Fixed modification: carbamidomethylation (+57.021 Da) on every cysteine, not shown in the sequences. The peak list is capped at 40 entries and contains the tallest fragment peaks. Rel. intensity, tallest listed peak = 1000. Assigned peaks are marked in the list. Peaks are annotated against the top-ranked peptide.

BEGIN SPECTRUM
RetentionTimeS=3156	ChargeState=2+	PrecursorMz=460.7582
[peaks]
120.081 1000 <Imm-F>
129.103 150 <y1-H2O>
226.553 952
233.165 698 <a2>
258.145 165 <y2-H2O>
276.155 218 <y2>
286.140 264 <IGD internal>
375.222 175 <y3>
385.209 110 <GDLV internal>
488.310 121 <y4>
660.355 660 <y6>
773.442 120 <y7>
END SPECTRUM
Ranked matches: {"FIGDLVEK": "very strong, 99%"}
Mods: none; Molecular formula: C43H69N9O13; Matched intensity: 79%; Bond coverage: 5 of 7; From protein: Phosphomannomutase (SAMN02745226_01774, A0A1M7TAH9); Organism: Fervidobacterium gondwanense; Neutral mass: 919.502 Da; Order not shown by the fragments: G3-D4, E7-K8

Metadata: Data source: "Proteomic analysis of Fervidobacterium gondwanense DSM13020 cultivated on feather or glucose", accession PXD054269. The sample material stems from Fervidobacterium gondwanense DSM 13020. The sample: strain: DSM 13020; genome: CP126501. Protease for the digest: trypsin. The spectra were recorded on Orbitrap Exploris 480.